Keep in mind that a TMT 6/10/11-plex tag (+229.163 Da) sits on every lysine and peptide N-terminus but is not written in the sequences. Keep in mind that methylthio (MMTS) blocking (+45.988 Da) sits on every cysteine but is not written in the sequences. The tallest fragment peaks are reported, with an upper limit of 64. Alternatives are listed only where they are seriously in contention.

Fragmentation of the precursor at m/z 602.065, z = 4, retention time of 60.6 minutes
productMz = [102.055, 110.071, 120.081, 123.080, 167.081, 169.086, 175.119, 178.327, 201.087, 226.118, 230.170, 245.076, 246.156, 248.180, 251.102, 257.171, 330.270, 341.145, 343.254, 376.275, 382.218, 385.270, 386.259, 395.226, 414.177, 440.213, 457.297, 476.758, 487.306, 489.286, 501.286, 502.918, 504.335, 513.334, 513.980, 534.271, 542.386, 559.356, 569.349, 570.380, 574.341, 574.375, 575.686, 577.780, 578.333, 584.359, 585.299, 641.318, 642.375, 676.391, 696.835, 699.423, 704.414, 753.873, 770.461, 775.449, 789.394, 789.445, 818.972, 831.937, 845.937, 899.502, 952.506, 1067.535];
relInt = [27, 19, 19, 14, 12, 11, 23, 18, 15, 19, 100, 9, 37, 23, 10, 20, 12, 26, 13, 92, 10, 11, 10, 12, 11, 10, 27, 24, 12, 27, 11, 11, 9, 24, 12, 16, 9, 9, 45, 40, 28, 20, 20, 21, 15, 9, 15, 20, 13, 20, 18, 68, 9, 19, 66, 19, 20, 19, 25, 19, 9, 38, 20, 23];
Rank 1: INLEAEPQDVN[+0.9840]YFEHK
Probability correct: 0.99
Modifications: deamidation on N11
Calculated mass: 2404.2316 Da
Share of listed intensity explained: 59%
Bonds covered: 13 of 15
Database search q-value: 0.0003
Protein's organism: Mus musculus
Order not shown by the fragments: P7-Q8, D9-V10
Peak labels:
cleaved tag: 230.170
y1: 376.275
b4: 699.423
b5: 770.461
b3: 570.380
b6: 899.502
Imm-E: 102.055
b2: 457.297
internal PQD: 341.145
y2: 513.334
y5²⁺: 476.758
y6: 1067.535
y2²⁺: 257.171
y5: 952.506
y8²⁺: 641.318
y10²⁺: 753.873
internal PQ: 226.118
Imm-H: 110.071
y4: 789.445
Imm-F: 120.081
y9-NH3²⁺: 696.835
y6²⁺: 534.271
internal EA: 201.087
y3: 642.375
b1: 343.254
y4²⁺: 395.226
y10³⁺: 502.918
internal FEH: 414.177
internal PQDV: 440.213
a3: 542.386

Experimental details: Source species: Mus musculus. Sample details: strain: C57BL/6J; material: quadriceps muscle; extract: TiO2 phosphopeptide enrichment (acetyl-lysine flow-through); sex: male; mixed groups: young, aged, aged + Corylin, pooled reference. Cleavage enzyme: trypsin. The instrument was Orbitrap Fusion Lumos.